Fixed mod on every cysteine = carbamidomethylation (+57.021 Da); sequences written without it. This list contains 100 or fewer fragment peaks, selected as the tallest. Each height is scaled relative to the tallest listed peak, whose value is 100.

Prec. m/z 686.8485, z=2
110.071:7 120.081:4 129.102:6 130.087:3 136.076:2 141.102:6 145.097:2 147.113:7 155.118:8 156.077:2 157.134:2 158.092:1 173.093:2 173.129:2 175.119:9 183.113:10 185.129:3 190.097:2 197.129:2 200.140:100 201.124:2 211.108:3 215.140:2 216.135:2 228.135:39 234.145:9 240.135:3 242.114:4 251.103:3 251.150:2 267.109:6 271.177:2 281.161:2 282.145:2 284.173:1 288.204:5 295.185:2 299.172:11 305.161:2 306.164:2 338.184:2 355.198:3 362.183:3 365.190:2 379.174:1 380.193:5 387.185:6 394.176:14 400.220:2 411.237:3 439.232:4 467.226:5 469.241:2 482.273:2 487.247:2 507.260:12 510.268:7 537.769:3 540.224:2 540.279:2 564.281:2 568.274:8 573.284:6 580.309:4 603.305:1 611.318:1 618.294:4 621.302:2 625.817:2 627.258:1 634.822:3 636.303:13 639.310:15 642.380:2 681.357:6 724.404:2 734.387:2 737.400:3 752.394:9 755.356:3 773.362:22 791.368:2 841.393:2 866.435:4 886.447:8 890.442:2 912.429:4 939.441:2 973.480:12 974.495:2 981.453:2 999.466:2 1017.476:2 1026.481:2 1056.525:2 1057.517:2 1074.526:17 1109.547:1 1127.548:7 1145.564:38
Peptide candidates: none found
Neutral mass: 1371.682 Da

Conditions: Taxon: Homo sapiens. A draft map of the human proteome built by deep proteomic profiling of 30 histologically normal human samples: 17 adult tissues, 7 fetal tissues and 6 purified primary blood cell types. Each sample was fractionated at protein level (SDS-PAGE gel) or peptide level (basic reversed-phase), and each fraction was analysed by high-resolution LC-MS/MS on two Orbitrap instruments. Sample conditions: clinical group: histologically normal; time: adult; material: frontal cortex; extract: basic reversed-phase peptide fractionation; method: basic reversed-phase fractionation, LTQ Orbitrap Elite; fraction: 09. Digestion enzyme: trypsin. Fragmentation was done with HCD.